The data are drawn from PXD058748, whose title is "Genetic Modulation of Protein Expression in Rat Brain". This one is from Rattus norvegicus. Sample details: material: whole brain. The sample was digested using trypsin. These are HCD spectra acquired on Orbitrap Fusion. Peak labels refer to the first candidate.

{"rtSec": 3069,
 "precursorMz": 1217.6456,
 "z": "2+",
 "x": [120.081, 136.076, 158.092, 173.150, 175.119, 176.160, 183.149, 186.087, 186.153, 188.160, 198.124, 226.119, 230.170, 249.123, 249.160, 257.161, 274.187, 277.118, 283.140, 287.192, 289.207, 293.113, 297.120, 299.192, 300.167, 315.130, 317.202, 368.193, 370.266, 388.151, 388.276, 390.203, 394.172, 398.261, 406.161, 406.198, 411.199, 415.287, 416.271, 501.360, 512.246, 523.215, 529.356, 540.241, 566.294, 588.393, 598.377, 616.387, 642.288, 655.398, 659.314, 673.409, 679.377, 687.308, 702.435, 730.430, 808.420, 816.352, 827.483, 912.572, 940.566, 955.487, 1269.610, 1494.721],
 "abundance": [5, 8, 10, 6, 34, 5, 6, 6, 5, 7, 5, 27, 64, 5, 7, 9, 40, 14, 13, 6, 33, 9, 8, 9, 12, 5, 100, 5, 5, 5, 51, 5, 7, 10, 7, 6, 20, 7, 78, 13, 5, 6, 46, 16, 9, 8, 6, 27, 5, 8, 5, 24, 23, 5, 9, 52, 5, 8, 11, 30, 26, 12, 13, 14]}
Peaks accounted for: 175.119 is y1 | 274.187 is y2 | 566.294 is y4 | 679.377 is y5 | 808.420 is y6 | 955.487 is y7 | 1269.610 is y10 | 1494.721 is y12 | 317.202 is b1 | 416.271 is b2 | 529.356 is b3 | 616.387 is b4 | 673.409 is b5 | 730.430 is b6 | 827.483 is b7 | 940.566 is b8 | 158.092 is y1-17 | 257.161 is y2-17 | 398.261 is b2-18 | 598.377 is b4-18 | 655.398 is b5-18 | 289.207 is a1 | 388.276 is a2 | 501.360 is a3 | 588.393 is a4 | 702.435 is a6 | 912.572 is a8 | 186.087 is QG internal | 198.124 is PQ-28 internal | 226.119 is PQ internal | 249.123 is EF-28 internal | 277.118 is EF internal | 283.140 is PQG internal | 293.113 is YE internal | 297.120 is GQE-18 internal | 315.130 is GQE internal | 388.151 is EFE-18 internal | 390.203 is FEL internal | 406.161 is EFE internal | 406.198 is ELY internal | 411.199 is PQGQ internal | 540.241 is PQGQE internal | 687.308 is PQGQEF internal | 120.081 is immonium F | 136.076 is immonium Y | 230.170 is tag ion
Top hit: [TMT6plex]-SVLSGGPLPQGQEFELYEVR
ID confidence: firm, 99%
Modified residues: a TMT 6/10/11-plex tag on the N-terminus
Elemental formula: C107[13C]4H173N26[15N]O34
Calculated mass: 2433.2743 Da
Precursor mass error: +1.0 ppm
Intensity explained: 89%
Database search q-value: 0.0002
Precursor neutral mass: 2433.277 Da
Stretches of unproven order: P9-Q10, G11-E13, Y17-E18